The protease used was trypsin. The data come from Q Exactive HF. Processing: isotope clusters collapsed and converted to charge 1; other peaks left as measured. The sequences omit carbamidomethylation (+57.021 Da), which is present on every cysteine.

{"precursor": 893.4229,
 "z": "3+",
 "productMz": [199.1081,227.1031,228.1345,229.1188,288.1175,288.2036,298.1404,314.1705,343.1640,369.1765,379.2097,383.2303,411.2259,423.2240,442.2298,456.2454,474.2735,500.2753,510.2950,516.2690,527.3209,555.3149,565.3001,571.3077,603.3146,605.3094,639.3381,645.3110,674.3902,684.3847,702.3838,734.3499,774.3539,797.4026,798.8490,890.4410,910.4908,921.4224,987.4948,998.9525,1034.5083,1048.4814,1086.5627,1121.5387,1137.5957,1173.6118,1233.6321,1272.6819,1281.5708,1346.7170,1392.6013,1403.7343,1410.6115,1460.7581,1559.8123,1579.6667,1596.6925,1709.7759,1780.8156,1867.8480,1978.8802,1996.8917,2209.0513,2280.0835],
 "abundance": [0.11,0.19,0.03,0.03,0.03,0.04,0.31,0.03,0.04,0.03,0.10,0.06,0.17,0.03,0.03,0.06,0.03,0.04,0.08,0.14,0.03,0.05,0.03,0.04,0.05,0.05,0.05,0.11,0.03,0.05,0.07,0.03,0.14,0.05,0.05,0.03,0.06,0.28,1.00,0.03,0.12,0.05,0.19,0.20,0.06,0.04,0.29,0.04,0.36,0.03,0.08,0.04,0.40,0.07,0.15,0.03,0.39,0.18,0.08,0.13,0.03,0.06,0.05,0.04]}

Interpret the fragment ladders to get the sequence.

In neutral form, the 3+ precursor at m/z 893.4229 has a mass of 2677.247 Da.

y series, C-terminal residue first, counted from water plus a proton (19.018):
y? 379.2097: +360.1919 = an unassigned stretch
y? 516.2690: +137.0593 = H
y? 645.3110: +129.0420 = E
y? 774.3539: +129.0429 = E
y? 921.4224: +147.0685 = F
y? 1034.5083: +113.0859 = L/I
y? 1121.5387: +87.0304 = S
y? 1281.5708: +160.0321 = C(+57.02)
y? 1410.6115: +129.0407 = E
y? 1596.6925: +186.0810 = W
y? 1709.7759: +113.0834 = L/I
y? 1780.8156: +71.0397 = A
y? 1867.8480: +87.0324 = S
y? 1996.8917: +129.0437 = E
y? 2209.0513: +212.1596 = a gap consistent with L/I + V
y? 2280.0835: +71.0322 = A
Delta (MH+ - last y): 398.17 = an unassigned stretch

These singly charged ions give only part of the sequence: [398.17 Da]A[212.1596 Da]ESALWECSLFEEH[360.1919 Da]. L = Leu or Ile.

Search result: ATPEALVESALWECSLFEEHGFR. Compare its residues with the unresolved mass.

398.17: ATPE, 398.180 by calculation
212.1596: LV, 212.152 by calculation
360.1919: GFR, 360.191 by calculation
The peptide's calculated mass is 2677.248 Da.

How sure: very strong
Explained peaks:
* 379.21 = y3
* 516.27 = y4
* 645.31 = y5
* 774.35 = y6
* 921.42 = y7
* 1034.51 = y8
* 1121.54 = y9
* 1281.57 = y10
* 1410.61 = y11
* 1596.69 = y12
* 798.85 = y12^2+
* 1709.78 = y13
* 1780.82 = y14
* 1867.85 = y15
* 1996.89 = y16
* 998.95 = y16^2+
* 1048.48 = y17^2+
* 2209.05 = y18
* 2280.08 = y19
* 1392.60 = y11-H2O
* 1579.67 = y12-NH3
* 1978.88 = y16-H2O
* 565.30 = b6-H2O
* 199.11 = TP internal
* 227.10 = PE internal
* 229.12 = VE internal
* 288.12 = ESA internal
* 298.14 = PEA internal
* 314.17 = EAL internal
* 411.23 = PEAL internal
* 510.30 = PEALV internal
* 639.34 = PEALVE internal